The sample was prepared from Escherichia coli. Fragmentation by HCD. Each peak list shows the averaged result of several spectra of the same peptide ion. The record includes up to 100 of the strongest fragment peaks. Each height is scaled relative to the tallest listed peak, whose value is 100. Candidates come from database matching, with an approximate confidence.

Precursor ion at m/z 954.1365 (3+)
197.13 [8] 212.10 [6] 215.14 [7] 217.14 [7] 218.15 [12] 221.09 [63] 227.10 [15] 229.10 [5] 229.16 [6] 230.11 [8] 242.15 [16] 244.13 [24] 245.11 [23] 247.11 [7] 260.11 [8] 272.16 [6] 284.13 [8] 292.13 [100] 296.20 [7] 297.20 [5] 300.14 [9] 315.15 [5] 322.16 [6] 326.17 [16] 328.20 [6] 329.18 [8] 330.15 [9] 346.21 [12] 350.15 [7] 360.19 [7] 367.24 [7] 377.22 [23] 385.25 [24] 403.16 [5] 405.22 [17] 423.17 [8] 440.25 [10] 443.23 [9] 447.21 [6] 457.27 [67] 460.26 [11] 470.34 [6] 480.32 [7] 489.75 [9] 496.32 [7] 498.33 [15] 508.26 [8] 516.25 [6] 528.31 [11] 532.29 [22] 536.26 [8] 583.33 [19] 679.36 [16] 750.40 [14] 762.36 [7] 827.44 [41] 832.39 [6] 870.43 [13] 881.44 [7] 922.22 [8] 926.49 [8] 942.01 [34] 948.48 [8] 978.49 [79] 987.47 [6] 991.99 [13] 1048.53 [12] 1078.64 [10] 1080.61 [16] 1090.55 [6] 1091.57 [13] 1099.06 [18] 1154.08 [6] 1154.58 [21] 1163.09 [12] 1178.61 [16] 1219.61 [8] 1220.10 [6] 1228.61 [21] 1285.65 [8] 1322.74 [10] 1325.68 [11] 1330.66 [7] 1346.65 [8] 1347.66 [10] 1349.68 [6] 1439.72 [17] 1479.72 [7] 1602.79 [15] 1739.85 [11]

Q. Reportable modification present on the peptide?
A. No, none.

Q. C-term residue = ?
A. Lysine, K.

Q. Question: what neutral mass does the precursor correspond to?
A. Mass (neutral) 2859.388 Da, computed as (m/z − 1.00728) × 3.

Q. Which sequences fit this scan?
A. YGALMQTISGVHYNFSLPMAFWQAK (confidence 99%)

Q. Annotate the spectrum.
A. 218.15 is y2; 346.21 is y3; 532.29 is y4; 679.36 is y5; 750.40 is y6; 881.44 is y7; 978.49 is y8; 489.75 is y8 2+; 1091.57 is y9; 1178.61 is y10; 1325.68 is y11; 1439.72 is y12; 1602.79 is y13; 1739.85 is y14; 870.43 is y14 2+; 948.48 is y16 2+; 991.99 is y17 2+; 1048.53 is y18 2+; 1099.06 is y19 2+; 1163.09 is y20 2+; 1228.61 is y21 2+; 221.09 is b2; 292.13 is b3; 405.22 is b4; 536.26 is b5; 328.20 is y3-H2O; 329.18 is y3-NH3; 1090.55 is y19-NH3 2+; 1154.08 is y20-H2O 2+; 1154.58 is y20-NH3 2+; 1219.61 is y21-H2O 2+; 1220.10 is y21-NH3 2+; 377.22 is a4; 508.26 is a5; 197.13 is internal-TI-H2O; 212.10 is internal-QT-H2O; 215.14 is internal-TI; 229.10 is internal-PM; 230.11 is internal-QT; 242.15 is internal-GAL; 244.13 is internal-SGV; 260.11 is internal-MQ; 300.14 is internal-PMA; 315.15 is internal-WQ; 350.15 is internal-MAF; 447.21 is internal-PMAF

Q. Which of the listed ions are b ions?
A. b2, b3, b4 and b5.

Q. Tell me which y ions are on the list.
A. y2, y3, y4, y5, y6, y7, y8, y9, y10, y11, y12, y13, y14, y16, y17, y18, y19, y20 and y21.

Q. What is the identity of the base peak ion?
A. At m/z 292.13 the ion is b3, which denotes the first 3 residues (YGA), charge 1+.

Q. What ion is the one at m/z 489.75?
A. The ion at m/z 489.75 is y8 2+, corresponding to the last 8 residues (PMAFWQAK), charge 2+.